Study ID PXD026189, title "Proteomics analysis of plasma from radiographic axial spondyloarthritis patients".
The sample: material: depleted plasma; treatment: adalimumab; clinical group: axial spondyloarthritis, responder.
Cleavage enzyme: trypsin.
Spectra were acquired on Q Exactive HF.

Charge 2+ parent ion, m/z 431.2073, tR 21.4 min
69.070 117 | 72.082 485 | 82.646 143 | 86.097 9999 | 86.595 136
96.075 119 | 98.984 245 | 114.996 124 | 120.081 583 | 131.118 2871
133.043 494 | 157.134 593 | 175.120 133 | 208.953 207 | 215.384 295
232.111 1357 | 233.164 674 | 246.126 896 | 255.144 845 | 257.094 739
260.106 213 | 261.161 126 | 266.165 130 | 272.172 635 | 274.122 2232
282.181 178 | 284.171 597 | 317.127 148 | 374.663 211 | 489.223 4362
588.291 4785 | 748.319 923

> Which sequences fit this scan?
- IC[+57.0215]VGC[+57.0215]PR (firm, 99%)

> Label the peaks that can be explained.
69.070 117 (n/a) | 72.082 485 (V immonium) | 82.646 143 (n/a) | 86.097 9999 (L/I immonium) | 86.595 136 (n/a)
96.075 119 (n/a) | 98.984 245 (n/a) | 114.996 124 (n/a) | 120.081 583 (n/a) | 131.118 2871 (n/a)
133.043 494 (C(cam) immonium) | 157.134 593 (n/a) | 175.120 133 (y1) | 208.953 207 (n/a) | 215.384 295 (n/a)
232.111 1357 (internal C[+57.0215]V-CO) | 233.164 674 (n/a) | 246.126 896 (a2) | 255.144 845 (y2-NH3) | 257.094 739 (n/a)
260.106 213 (internal C[+57.0215]V) | 261.161 126 (n/a) | 266.165 130 (n/a) | 272.172 635 (y2) | 274.122 2232 (b2)
282.181 178 (n/a) | 284.171 597 (n/a) | 317.127 148 (internal C[+57.0215]VG) | 374.663 211 (y6^2) | 489.223 4362 (y4)
588.291 4785 (y5) | 748.319 923 (y6)